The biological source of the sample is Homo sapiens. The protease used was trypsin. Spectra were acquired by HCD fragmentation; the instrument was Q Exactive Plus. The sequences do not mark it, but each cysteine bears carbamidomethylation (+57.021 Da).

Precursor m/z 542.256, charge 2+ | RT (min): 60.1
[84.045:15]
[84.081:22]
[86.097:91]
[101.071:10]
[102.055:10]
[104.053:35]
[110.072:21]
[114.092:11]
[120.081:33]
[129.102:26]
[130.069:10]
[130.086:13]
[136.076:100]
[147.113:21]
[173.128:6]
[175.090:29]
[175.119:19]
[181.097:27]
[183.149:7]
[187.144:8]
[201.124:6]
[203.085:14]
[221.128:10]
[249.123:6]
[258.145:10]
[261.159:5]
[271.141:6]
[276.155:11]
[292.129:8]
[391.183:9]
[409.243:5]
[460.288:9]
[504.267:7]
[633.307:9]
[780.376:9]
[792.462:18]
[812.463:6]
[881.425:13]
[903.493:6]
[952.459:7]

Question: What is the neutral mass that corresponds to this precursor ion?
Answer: 1082.497 Da, which is the difference m/z − 1.00728 multiplied by 2.

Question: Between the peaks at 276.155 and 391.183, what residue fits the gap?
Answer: With a residue mass of 115.027, aspartate (D) matches the gap of 115.028.

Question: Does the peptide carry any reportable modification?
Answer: No reportable modification.

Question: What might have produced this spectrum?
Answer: MATFEIDEK [very strong]

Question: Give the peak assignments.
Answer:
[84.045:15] E-H2O immonium
[84.081:22] K-NH3 immonium
[86.097:91] L/I immonium
[101.071:10] ?
[102.055:10] E immonium
[104.053:35] M immonium
[110.072:21] ?
[114.092:11] ?
[120.081:33] F immonium
[129.102:26] y1-H2O
[130.069:10] ?
[130.086:13] y1-NH3
[136.076:100] ?
[147.113:21] y1
[173.128:6] ?
[175.090:29] a2
[175.119:19] ?
[181.097:27] ?
[183.149:7] ?
[187.144:8] ?
[201.124:6] ?
[203.085:14] b2
[221.128:10] TF-CO internal
[249.123:6] TF internal
[258.145:10] y2-H2O
[261.159:5] ?
[271.141:6] ?
[276.155:11] y2
[292.129:8] ?
[391.183:9] y3
[409.243:5] ?
[460.288:9] ?
[504.267:7] y4
[633.307:9] y5
[780.376:9] y6
[792.462:18] ?
[812.463:6] ?
[881.425:13] y7
[903.493:6] ?
[952.459:7] y8

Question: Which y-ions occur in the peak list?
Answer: y1, y2, y3, y4, y5, y6, y7 and y8.